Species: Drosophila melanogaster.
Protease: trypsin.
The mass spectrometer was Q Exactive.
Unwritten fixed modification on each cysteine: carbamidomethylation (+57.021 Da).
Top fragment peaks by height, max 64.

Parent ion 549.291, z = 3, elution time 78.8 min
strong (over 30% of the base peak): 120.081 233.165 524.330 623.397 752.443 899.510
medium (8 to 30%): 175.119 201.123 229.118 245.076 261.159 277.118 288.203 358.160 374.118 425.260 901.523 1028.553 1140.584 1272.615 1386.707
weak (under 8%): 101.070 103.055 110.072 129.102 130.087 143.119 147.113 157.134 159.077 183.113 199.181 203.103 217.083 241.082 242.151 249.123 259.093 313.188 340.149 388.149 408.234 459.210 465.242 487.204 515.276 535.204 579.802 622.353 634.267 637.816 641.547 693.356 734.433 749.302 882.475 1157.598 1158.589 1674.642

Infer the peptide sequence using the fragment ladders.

The precursor m/z of 549.291 at charge 3+ translates to a neutral mass of 1644.851 Da.

Stepping through the y ions from the C-terminus, beginning from water plus a proton (19.018):
y1 175.119: +156.101 = R
y2 288.203: +113.084 = L/I
y3 425.260: +137.057 = H
y4 524.330: +99.070 = V
y5 623.397: +99.067 = V
y6 752.443: +129.046 = E
y7 899.510: +147.067 = F
y8 1028.553: +129.043 = E
y9 1157.598: +129.045 = E
y10 1272.615: +115.017 = D
From the final y ion to the full peptide (MH+): 373.24 = a stretch of undetermined residues

Partial sequence: [373.24 Da]DEEFEVVHLR. Each L may be isoleucine.

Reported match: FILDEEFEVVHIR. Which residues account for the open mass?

373.24: FIL, 373.237 by calculation
The peptide's calculated mass is 1644.851 Da.

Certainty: 99%
Fragment annotation:
imm. H 110.07
imm. F 120.08
y1 175.12
int(LD-CO) 201.12
int(DE-CO) 217.08
int(LD) 229.12
a2 233.17
int(EE-H2O) 241.08
int(DE) 245.08
int(EF-CO) 249.12
int(EE) 259.09
b2 261.16
int(EF) 277.12
y2 288.20
int(LDE-H2O) 340.15
int(LDE) 358.16
int(DEE) 374.12
y3-NH3 408.23
y3 425.26
int(EVVH) 465.24
int(LDEE) 487.20
y4 524.33
int(EEFE) 535.20
y5 623.40
y11 2+ 693.36
y6-H2O 734.43
y6 752.44
y7-NH3 882.48
y7 899.51
y8 1028.55
y9 1157.60
y10 1272.62